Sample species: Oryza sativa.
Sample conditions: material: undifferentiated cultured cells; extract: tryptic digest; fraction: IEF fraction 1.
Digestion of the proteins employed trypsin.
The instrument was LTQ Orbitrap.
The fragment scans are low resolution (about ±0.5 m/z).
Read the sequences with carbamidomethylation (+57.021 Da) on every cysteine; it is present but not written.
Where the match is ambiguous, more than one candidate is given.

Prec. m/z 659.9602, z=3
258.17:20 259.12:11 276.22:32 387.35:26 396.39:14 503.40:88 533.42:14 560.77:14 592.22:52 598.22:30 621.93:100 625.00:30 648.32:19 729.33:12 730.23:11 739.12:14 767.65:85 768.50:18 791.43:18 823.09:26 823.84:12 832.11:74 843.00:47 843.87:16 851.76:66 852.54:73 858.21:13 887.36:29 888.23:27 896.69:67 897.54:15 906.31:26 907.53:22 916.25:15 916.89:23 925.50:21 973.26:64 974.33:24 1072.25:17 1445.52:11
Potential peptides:
1) DAEEGKVEDVDEEKEEK, 99%
Chemical formula: C80H128N20O38
Mass error: -5.6 ppm
Ion assignments: 258.17 y2-H2O | 276.22 y2 | 396.39 y6++ | 503.40 y8++ | 533.42 y4 | 560.77 y9++ | 598.22 y15+++ | 621.93 y16+++ | 625.00 y10++ | 729.33 b7 | 739.12 y12++ | 767.65 y13++ | 791.43 y6 | 823.09 y14-H2O++ | 832.11 y14++ | 843.00 b15-H2O++ | 851.76 b15++ | 858.21 b8 | 887.36 y15-H2O++ | 896.69 y15++ | 906.31 y7 | 916.89 b16++ | 973.26 b9 | 974.33 b9 M+1 | 1072.25 b10 | 1445.52 b13